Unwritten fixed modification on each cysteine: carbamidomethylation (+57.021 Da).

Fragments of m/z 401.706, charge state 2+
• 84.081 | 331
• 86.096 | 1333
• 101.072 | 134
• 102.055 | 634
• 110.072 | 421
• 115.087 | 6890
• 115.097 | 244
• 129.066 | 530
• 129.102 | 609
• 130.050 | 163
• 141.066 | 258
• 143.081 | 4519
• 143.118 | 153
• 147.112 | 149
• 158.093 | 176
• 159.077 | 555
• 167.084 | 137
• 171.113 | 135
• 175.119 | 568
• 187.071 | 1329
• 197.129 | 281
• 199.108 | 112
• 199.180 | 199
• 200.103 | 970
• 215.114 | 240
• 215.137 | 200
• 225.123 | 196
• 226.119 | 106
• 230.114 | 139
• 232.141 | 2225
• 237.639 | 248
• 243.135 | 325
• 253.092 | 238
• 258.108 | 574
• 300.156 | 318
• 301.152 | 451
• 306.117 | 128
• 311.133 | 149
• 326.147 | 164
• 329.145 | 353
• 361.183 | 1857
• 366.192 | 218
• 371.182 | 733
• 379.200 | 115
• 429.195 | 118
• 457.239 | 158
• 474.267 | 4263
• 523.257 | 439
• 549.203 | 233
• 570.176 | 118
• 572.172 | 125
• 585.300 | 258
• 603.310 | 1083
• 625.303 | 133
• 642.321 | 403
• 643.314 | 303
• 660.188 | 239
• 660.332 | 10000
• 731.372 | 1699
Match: AAGELEGR (confidence 0.99)
Elemental formula: C32H55N11O13
Intensity explained: 87%
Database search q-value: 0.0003
Protein match: UDP-glucuronosyltransferase (RvY_16663-1, A0A1D1VZB5)
Protein positions: 43-50
Residues the ladder does not order: none
Annotation: 175.119 -> y1 | 232.141 -> y2 | 361.183 -> y3 | 474.267 -> y4 | 237.639 -> y4++ | 603.310 -> y5 | 660.332 -> y6 | 731.372 -> y7 | 366.192 -> y7++ | 143.081 -> b2 | 200.103 -> b3 | 329.145 -> b4 | 158.093 -> y1-NH3 | 215.114 -> y2-NH3 | 457.239 -> y4-NH3 | 585.300 -> y5-H2O | 642.321 -> y6-H2O | 311.133 -> b4-H2O | 115.087 -> a2 | 301.152 -> a4 | 101.072 -> internal AG-CO | 129.066 -> internal AG | 159.077 -> internal GE-CO | 187.071 -> internal GE | 215.137 -> internal EL-CO | 225.123 -> internal EL-H2O | 243.135 -> internal EL | 258.108 -> internal AGE | 300.156 -> internal GEL | 429.195 -> internal GELE | 86.096 -> imm. L/I | 102.055 -> imm. E

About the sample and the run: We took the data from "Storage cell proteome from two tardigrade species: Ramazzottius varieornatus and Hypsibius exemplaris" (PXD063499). The study's record names Ramazzottius varieornatus and Hypsibius exemplaris. Recorded for this sample: material: storage cells; treatment: starved 48 h. The proteins were cleaved with trypsin. Tandem mass spectra were obtained on Orbitrap Exploris 480 by means of HCD fragmentation.